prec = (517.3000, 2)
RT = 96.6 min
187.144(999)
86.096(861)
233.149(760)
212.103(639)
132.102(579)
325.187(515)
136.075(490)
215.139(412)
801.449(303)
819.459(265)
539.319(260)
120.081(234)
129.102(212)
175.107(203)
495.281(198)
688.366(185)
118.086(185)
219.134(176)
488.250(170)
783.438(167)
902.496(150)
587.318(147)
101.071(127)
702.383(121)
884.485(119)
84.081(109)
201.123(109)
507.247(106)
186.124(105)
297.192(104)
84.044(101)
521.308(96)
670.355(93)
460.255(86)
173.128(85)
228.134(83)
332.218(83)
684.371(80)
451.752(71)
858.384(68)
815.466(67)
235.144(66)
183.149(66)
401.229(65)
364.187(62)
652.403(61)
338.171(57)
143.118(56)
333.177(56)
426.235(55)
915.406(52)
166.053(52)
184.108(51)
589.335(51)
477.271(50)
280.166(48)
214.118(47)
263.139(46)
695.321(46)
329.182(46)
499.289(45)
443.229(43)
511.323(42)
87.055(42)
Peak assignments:
y(1) 132.102
y(2) 233.149
y(3) 332.218
y(4) 495.281
y(7) 819.459
b(2) 215.139
b(4) 426.235
b(5) 539.319
b(6) 702.383
b(7) 801.449
b(8) 902.496
y(4)-18 477.271
b(5)-18 521.308
b(6)-18 684.371
b(7)-18 783.438
b(8)-18 884.485
a(2) 187.144
a(5) 511.323
int VT-28 173.128
int PN-28 184.108
int VT 201.123
int PN 212.103
int NI 228.134
int YV-28 235.144
int YV 263.139
int LPN 325.187
int YVT 364.187
int PNIY 488.250
int PNIYV 587.318
int PNIYVT 688.366
L/I immonium 86.096
N immonium 87.055
Y immonium 136.075
Likeliest peptide: TLPNIYVTL, good, 90%
Mass error: -0.1 ppm | Intensity explained: 74%

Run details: Sample organism: Homo sapiens. Experimental condition: run type: fraction series; strain: SK-N-MC expressing HLA-A*02:01; material: cells; health: Ewing sarcoma; treatment: interferon gamma; dose: 100 IU/mL; time: 24 h; extract: HLA class I peptides (bb7.2 immunoprecipitation); fraction: 10. The peptides were analyzed without enzymatic digestion. Mass spectrometer Orbitrap Fusion, fragmentation HCD.